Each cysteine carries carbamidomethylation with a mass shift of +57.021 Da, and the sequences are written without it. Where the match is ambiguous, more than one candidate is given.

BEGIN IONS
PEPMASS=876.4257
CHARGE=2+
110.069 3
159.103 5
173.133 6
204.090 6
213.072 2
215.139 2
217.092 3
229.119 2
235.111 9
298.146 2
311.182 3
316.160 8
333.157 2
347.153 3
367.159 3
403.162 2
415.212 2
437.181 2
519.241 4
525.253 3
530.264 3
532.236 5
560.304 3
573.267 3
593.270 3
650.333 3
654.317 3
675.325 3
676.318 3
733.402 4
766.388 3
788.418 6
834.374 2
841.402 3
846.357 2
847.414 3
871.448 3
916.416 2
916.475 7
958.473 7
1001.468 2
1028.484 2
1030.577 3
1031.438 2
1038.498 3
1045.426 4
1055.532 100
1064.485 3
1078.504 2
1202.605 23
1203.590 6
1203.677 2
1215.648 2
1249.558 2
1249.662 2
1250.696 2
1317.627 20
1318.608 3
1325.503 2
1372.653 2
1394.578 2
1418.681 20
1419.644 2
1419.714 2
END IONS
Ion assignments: y6 = 871.45; y7 +S = 958.47; y8 +P = 1055.53; y9 +F = 1202.61; y10 +D = 1317.63; y11 +T = 1418.68; b2 +FS = 235.11; y8-NH3 = 1038.50; b3-H2O = 316.16; b5-H2O = 532.24; int(CYL) = 437.18
Peptide: FSVTDFPSCYLLFR
Reliability: high, 99%
Mods: only the fixed ones | Formula: C83H118N18O22S | Theoretical neutral mass: 1750.8389 Da | Precursor error: -1.2 ppm | Explained intensity: 56% | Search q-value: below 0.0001 | Order not fixed by the main ion series: F1-S2, C9-R14

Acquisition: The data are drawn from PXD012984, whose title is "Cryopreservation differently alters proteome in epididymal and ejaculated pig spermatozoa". The material is from Sus scrofa domesticus. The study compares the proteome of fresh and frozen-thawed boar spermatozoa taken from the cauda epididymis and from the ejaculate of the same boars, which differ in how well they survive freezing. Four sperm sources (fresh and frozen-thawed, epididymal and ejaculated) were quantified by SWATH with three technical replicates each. The digestion used trypsin. Spectra were acquired on TripleTOF 5600.